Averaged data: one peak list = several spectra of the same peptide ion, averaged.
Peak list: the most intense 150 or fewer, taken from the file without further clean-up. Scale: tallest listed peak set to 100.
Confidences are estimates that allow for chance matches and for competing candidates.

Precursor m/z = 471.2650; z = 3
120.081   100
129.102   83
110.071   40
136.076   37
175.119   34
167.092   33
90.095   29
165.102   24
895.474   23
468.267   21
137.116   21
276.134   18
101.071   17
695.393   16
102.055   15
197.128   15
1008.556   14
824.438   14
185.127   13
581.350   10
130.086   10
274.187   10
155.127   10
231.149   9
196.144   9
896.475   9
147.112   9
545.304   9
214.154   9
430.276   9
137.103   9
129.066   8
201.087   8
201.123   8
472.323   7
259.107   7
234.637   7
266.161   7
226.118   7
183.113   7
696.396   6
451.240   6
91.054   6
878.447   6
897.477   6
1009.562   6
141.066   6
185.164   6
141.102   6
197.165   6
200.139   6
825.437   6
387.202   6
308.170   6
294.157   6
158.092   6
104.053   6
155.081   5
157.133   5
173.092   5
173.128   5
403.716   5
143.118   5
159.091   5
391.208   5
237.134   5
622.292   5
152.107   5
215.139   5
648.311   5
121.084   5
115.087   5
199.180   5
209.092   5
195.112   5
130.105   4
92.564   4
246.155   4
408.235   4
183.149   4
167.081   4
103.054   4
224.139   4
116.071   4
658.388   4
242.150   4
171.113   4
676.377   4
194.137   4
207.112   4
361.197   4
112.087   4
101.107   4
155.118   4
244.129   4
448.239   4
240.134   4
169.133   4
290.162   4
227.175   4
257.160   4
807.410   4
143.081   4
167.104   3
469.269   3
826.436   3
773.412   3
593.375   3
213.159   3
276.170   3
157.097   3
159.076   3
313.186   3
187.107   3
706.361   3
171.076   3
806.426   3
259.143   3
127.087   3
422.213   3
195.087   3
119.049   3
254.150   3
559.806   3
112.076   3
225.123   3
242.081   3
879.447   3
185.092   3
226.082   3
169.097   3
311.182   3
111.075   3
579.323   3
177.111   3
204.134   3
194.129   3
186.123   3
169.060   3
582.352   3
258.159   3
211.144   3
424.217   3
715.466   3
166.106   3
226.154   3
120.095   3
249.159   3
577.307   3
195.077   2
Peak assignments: 175.119 (y1 +R); 274.187 (y2 +V); 468.267 (y3 +H(+57.02)); 234.637 (y3 2+); 581.350 (y4 +I); 695.393 (y5 +N); 824.438 (y6 +E); 895.474 (y7 +A); 448.239 (y7 2+); 1008.556 (y8 +L); 276.170 (b2 +KF); 158.092 (y1-NH3); 257.160 (y2-NH3); 451.240 (y3-NH3); 806.426 (y6-H2O); 807.410 (y6-NH3); 403.716 (y6-H2O 2+); 878.447 (y7-NH3); 559.806 (y9-H2O 2+); 258.159 (b2-H2O); 259.143 (b2-NH3); 387.202 (b3-NH3); 101.107 (a1); 313.186 (internal-QLA); 422.213 (internal-NIH(+57.02)); 101.071 (imm(Q)); 102.055 (imm(E)); 110.071 (imm(H)); 112.087 (imm(R-NH3)); 120.081 (imm(F)); 111.075 (imm(H) M+1); 121.084 (imm(F) M+1); 469.269 (y3 M+1); 582.352 (y4 M+1); 696.396 (y5 M+1); 825.437 (y6 M+1); 826.436 (y6 M+2); 879.447 (y7-NH3 M+1); 896.475 (y7 M+1); 897.477 (y7 M+2); 1009.562 (y8 M+1)
Best hit: KFQLAENIH(+57.02)VR [0.99]
PTMs: carbamidomethylation on H9 | Elemental formula: C63H102N20O17 | Monoisotopic mass: 1410.7732 Da | Bond coverage: 9 of 10 | Protein's organism: Escherichia coli | Residues whose order the peaks leave open: K1-F2

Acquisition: The sample analysed here came from Escherichia coli. Ion dissociation was performed by HCD.